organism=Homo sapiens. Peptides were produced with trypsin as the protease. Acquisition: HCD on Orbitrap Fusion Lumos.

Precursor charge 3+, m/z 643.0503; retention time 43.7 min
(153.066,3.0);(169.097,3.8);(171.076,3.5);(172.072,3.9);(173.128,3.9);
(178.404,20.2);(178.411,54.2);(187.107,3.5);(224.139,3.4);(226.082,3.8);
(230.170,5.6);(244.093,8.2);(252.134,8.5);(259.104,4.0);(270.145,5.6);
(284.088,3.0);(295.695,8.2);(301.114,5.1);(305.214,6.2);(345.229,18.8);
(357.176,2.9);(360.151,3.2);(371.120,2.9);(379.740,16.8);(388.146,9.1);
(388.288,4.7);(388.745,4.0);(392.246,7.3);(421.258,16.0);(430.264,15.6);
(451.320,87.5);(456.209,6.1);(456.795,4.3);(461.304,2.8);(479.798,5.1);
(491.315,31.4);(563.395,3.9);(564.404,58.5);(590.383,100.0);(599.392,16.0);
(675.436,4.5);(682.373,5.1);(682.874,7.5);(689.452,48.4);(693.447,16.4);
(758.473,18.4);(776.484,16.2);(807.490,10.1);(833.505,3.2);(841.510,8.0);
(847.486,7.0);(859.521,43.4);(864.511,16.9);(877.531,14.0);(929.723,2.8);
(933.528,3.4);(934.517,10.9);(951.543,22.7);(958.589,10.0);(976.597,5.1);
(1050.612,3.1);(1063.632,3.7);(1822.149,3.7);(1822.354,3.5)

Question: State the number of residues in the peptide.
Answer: A total of 13 residues.

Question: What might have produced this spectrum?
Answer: [+304.2071]-SVVVSTVSGNELK[+304.2071]
Conf.: 99%

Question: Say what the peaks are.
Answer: [(590.383, "b3"), (451.320, "y1"), (564.404, "y2"), (689.452, "b4"), (859.521, "b6-H2O"), (491.315, "b2"), (951.543, "y6"), (758.473, "b5-H2O"), (864.511, "y5"), (693.447, "y3"), (776.484, "b5"), (877.531, "b6"), (934.517, "y6-NH3"), (807.490, "y4"), (958.589, "b7-H2O"), (388.146, "int(SGNE)"), (244.093, "int(NE)"), (392.246, "b1"), (847.486, "y5-NH3"), (305.214, "intact tag"), (301.114, "int(GNE)"), (976.597, "b7"), (675.436, "y3-H2O"), (259.104, "int(SGN)"), (172.072, "int(GN)"), (169.097, "int(VS-H2O)"), (226.082, "int(NE-H2O)"), (1063.632, "b8"), (187.107, "int(VS)"), (933.528, "y6-H2O"), (1050.612, "y7"), (357.176, "int(NEL)")]